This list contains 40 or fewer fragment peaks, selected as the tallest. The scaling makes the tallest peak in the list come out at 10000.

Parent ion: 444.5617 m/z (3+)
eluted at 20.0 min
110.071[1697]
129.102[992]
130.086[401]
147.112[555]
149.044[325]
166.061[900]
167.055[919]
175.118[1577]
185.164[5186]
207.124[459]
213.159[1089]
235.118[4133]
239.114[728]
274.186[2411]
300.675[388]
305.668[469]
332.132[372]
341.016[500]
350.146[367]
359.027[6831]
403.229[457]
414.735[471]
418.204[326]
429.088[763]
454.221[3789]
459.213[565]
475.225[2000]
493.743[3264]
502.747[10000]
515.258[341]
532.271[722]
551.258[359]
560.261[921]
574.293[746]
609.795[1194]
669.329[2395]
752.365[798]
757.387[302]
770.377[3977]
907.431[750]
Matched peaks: y8++ (502.747); a2+ (185.164); int(PH) (235.118); y6+ (770.377); y7++ (454.221); y8-H2O++ (493.743); y2+ (274.186); y5+ (669.329); immonium H (110.071); y1+ (175.118); y10++ (609.795); b2+ (213.159); y9++ (560.261); y6-H2O+ (752.365); y7+ (907.431); int(HT) (239.114); y4+ (532.271); int(PH-CO) (207.124); y3+ (403.229); int(DPH) (350.146); y9-H2O++ (551.258)
Sequence: IVDPHTHEEVR (prob. 99%)
Chemical formula: C57H90N18O19
Calculated monoisotopic mass: 1330.6630 Da
Bonds covered: 10 of 10
Measured neutral mass: 1330.663 Da
Stretches of unproven order: none

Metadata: Species sampled: Marchantia polymorpha. The study compares Marchantia polymorpha knock-down mutants of the FERONIA homolog (Mpfer-1) and the MARIS homolog (Mpmri-1) with wild-type Tak-1 and Tak-2 by transcriptomics and proteomics. It asks how these cell wall integrity components regulate defense and abscisic acid responses. Experimental condition: run type: fraction series; material: thallus with rhizoids; pooled conditions: Tak-1, Tak-2, Mpfer-1, Mpmri-1; extract: strong cation exchange fractionation; fraction: SCX fraction 8. Digested with trypsin. Spectra were recorded on Q Exactive Plus using HCD fragmentation.